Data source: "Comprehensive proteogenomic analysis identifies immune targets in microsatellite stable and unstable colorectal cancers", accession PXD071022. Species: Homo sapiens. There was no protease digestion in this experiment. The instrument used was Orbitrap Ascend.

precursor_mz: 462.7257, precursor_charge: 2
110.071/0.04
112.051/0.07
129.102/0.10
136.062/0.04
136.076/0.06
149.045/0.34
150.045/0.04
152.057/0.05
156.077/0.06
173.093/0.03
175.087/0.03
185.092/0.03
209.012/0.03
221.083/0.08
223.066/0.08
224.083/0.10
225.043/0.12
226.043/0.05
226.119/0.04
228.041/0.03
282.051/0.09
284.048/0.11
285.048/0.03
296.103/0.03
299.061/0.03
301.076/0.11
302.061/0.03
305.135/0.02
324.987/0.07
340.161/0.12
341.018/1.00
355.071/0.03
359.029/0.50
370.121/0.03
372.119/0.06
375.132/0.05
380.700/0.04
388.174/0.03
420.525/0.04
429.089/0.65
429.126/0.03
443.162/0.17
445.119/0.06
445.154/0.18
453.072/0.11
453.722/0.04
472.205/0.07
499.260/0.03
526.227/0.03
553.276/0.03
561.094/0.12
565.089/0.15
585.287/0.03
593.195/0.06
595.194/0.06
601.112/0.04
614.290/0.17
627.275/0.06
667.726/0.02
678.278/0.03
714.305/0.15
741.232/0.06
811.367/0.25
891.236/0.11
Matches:
#1 LPSTADPSH, probability 90%
Formula: C39H61N11O15; Monoisotopic mass: 923.4349 Da; Precursor error: +2.1 ppm; Source protein: SPATS2-like protein (SPATS2L, Q9NUQ6); Order not fixed by the main ion series: A5-D6, P7-S8
Interpreted peaks:
immonium H	110.071
y1	156.077
y6-H2O^2	305.135
y3	340.161
parent-H2O^2	453.722
y5	526.227
b6	585.287
y6	627.275
y7	714.305
y8	811.367